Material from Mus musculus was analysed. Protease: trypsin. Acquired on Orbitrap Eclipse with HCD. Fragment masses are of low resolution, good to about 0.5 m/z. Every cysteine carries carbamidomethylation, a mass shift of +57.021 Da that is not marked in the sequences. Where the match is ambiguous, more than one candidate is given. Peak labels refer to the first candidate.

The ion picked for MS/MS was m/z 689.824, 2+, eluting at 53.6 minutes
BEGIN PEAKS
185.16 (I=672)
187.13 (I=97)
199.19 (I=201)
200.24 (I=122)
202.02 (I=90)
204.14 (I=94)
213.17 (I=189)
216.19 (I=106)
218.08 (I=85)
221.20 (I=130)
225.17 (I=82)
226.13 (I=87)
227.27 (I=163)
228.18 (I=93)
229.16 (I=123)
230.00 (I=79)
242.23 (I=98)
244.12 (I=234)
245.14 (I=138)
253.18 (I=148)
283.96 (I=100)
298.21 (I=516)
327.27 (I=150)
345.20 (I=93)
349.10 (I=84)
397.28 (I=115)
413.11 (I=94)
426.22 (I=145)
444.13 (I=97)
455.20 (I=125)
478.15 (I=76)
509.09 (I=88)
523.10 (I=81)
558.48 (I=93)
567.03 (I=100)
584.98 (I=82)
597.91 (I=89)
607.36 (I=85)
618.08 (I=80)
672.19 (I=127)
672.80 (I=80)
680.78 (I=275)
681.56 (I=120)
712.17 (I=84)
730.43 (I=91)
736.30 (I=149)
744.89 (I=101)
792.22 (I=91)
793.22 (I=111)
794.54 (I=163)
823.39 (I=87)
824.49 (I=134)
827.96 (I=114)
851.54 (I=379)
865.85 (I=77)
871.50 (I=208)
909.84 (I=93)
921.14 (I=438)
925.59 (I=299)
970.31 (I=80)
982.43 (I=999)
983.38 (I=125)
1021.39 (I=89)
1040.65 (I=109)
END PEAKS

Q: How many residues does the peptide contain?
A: Residue count: 12.

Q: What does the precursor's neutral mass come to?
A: 1377.633 Da, the result of (m/z minus 1.00728) times 2.

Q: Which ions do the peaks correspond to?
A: y(3) (349.10), y(4) (478.15), y(5) (607.36), y(6) (736.30), y(7) (851.54), y(7)^2+ (426.22), y(8) (982.43), y(10)^2+ (597.91), b(2) (185.16), b(3) (298.21), b(4) (397.28), y(2)-H2O (216.19), p-H2O^2+ (680.78), y(8) isotope (983.38)

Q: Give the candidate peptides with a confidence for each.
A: ALLVMDEEEDSK
Conf.: near certain

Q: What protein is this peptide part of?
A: ESF1 homolog (Esf1, Q3V1V3), residues 703 to 714.

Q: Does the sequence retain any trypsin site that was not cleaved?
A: Zero missed sites.

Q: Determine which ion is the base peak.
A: The identity of the m/z 982.43 peak is y(8): the last 8 residues (MDEEEDSK), charge 1+.